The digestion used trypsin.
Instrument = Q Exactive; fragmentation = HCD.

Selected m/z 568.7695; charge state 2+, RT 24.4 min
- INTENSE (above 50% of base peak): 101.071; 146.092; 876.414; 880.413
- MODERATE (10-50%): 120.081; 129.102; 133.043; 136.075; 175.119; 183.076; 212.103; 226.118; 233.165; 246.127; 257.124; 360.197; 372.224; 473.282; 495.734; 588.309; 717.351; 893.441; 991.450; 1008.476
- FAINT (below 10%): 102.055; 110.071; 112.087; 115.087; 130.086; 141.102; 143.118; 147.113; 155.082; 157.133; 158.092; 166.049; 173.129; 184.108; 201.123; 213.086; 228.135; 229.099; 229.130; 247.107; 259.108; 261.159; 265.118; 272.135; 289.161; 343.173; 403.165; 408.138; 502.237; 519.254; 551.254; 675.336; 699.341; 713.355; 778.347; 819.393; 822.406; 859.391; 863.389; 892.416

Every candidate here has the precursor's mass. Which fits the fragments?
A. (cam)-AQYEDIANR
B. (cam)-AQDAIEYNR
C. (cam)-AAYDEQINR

A, namely (cam)-AQYEDIANR. Totals of matched b and y ions: 9 for A, 5 for B and 3 for C.

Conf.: 85%
Interpreted peaks:
175.119 → y1
289.161 → y2
360.197 → y3
473.282 → y4
588.309 → y5
717.351 → y6
880.413 → y7
1008.476 → y8
257.124 → b2
158.092 → y1-NH3
272.135 → y2-NH3
343.173 → y3-NH3
699.341 → y6-H2O
863.389 → y7-NH3
991.450 → y8-NH3
495.734 → y8-H2O^2
403.165 → b3-NH3
101.071 → a1
229.130 → a2
408.138 → int YED
102.055 → immonium E
112.087 → immonium R-NH3
136.075 → immonium Y